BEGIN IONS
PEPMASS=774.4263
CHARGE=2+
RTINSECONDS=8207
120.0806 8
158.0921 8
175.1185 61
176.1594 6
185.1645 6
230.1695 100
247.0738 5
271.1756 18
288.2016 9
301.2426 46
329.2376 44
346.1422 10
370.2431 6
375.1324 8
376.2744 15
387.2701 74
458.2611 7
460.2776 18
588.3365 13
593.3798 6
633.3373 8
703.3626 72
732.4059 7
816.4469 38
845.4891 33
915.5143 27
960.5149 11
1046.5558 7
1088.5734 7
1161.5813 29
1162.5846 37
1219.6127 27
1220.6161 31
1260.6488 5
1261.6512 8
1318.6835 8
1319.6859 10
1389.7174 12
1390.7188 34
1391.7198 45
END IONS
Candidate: [TMT6plex]-VMQDLVMDVLR
Confidence in the match: 0.99
Formula: C64[13C]4H119N16[15N]O19S2; Calculated mass: 1546.8414 Da; Precursor mass error: -2.2 ppm; Share of listed intensity explained: 83%; Cleavages seen: 10 of 10; Source protein: Coatomer subunit beta (betaCOP, P45437); Neutral mass: 1546.838 Da
Peaks accounted for:
- 175.1185: y1 +R
- 288.2016: y2 +L
- 387.2701: y3 +V
- 633.3373: y5 +MD
- 732.4059: y6 +V
- 845.4891: y7 +L
- 960.5149: y8 +D
- 1088.5734: y9 +Q
- 1219.6127: y10 +M
- 329.2376: b1 +[TMT6plex]-V
- 460.2776: b2 +M
- 588.3365: b3 +Q
- 703.3626: b4 +D
- 816.4469: b5 +L
- 915.5143: b6 +V
- 1046.5558: b7 +M
- 1161.5813: b8 +D
- 1260.6488: b9 +V
- 158.0921: y1-NH3
- 271.1756: y2-NH3
- 370.2431: y3-NH3
- 301.2426: a1
- 247.0738: internal-MD
- 346.1422: internal-VMD
- 375.1324: internal-MQD
- 230.1695: cleaved tag
- 1162.5846: b8 isotope
- 1220.6161: y10 isotope
- 1261.6512: b9 isotope

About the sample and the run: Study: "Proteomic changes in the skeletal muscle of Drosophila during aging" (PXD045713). Species sampled: Drosophila melanogaster. The sample: run type: fraction series; strain: w1118; material: thorax (skeletal muscle), male; mixed conditions: age 1 week and 8 weeks; fraction: 2. Protein digestion was performed with trypsin. Instrument and fragmentation method: Orbitrap Fusion, HCD.